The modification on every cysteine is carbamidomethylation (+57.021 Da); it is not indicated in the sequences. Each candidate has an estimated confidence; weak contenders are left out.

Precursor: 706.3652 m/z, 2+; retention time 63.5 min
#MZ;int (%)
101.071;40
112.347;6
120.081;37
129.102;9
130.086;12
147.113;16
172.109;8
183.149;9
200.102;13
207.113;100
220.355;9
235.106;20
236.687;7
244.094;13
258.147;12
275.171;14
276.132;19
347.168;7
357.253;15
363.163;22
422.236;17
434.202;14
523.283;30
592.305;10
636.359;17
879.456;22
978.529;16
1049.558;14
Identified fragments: 147.113: y1 | 275.171: y2 | 422.236: y3 | 523.283: y4 | 879.456: y7 | 978.529: y8 | 1049.558: y9 | 235.106: b2 | 363.163: b3 | 434.202: b4 | 129.102: y1-H2O | 130.086: y1-NH3 | 258.147: y2-NH3 | 207.113: a2 | 172.109: QA-CO internal | 200.102: QA internal | 244.094: NE internal | 276.132: FQ internal | 347.168: FQA internal | 101.071: Imm-Q | 120.081: Imm-F
Ranked matches:
#1 SFQAVNELTFQK (confidence 99%)
Modifications: none
Chemical formula: C64H98N16O20
Calculated monoisotopic mass: 1410.7143 Da
Explained intensity: 86%
Bonds covered: 8 of 11
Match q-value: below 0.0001
Neutral mass: 1410.716 Da

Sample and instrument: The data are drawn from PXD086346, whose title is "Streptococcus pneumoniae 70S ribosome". The specimen is from Streptococcus pneumoniae TIGR4. The sample: strain: TIGR4; material: purified 70S ribosome; genotype: wild type; extract: in-gel trypsin digest, three gel slices. For digestion, trypsin was used. The instrument in this experiment was Q Exactive HF.